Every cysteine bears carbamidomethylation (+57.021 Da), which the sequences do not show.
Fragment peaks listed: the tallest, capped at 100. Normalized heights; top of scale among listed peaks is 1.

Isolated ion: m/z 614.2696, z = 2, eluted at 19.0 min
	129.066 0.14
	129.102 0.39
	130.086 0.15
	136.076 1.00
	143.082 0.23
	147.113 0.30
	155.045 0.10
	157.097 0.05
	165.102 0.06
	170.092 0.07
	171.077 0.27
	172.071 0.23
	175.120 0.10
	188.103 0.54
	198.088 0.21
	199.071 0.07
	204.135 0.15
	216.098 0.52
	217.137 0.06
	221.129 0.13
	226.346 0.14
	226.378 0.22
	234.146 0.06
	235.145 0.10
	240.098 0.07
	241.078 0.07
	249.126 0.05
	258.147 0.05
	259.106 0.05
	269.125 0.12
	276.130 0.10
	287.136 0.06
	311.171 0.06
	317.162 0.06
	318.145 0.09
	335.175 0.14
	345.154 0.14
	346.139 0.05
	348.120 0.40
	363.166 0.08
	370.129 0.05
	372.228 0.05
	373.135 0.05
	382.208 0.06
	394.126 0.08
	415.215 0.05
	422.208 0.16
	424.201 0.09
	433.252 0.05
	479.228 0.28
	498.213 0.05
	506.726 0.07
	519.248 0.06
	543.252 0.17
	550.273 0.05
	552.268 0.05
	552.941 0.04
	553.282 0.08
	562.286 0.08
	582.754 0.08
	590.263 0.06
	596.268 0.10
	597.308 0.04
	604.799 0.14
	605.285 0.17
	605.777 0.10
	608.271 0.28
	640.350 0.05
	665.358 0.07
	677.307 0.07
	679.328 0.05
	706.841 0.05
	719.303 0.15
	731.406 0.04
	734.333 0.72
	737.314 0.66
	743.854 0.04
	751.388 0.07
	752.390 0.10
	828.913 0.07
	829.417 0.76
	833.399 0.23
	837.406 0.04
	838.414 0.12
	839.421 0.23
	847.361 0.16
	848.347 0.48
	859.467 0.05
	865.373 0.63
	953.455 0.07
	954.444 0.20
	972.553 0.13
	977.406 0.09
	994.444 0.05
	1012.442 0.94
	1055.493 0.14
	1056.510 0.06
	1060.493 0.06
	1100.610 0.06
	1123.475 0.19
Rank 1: NTFQEEGSGMK (confidence 0.99)
PTMs: none
Precursor mass error: +0.7 ppm
Protein: Protein Smaug homolog 1 (SAMD4A, Q9UPU9)
Protein positions: 316-326
Organism: Homo sapiens
Order not fixed by the main ion series: N1-T2, G9-M10
What each peak is:
- 129.102: y1-H2O
- 130.086: y1-NH3
- 147.113: y1
- 188.103: a2
- 198.088: b2-H2O
- 199.071: b2-NH3
- 216.098: b2
- 317.162: y3-H2O
- 318.145: y3-NH3
- 335.175: y3
- 345.154: b3-H2O
- 346.139: b3-NH3
- 363.166: b3
- 422.208: y4
- 479.228: y5
- 498.213: y9-NH3²⁺
- 506.726: y9²⁺
- 590.263: y6-H2O
- 608.271: y6
- 719.303: y7-H2O
- 737.314: y7
- 847.361: y8-H2O
- 848.347: y8-NH3
- 865.373: y8
- 1012.442: y9

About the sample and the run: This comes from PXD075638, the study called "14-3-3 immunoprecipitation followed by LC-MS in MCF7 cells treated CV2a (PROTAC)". Organism of origin: Homo sapiens. The sample: strain: MCF7; material: cells; extract: pan-14-3-3 immunoprecipitation. Cleaved with trypsin. Instrument = Orbitrap Exploris 480; fragmentation = HCD.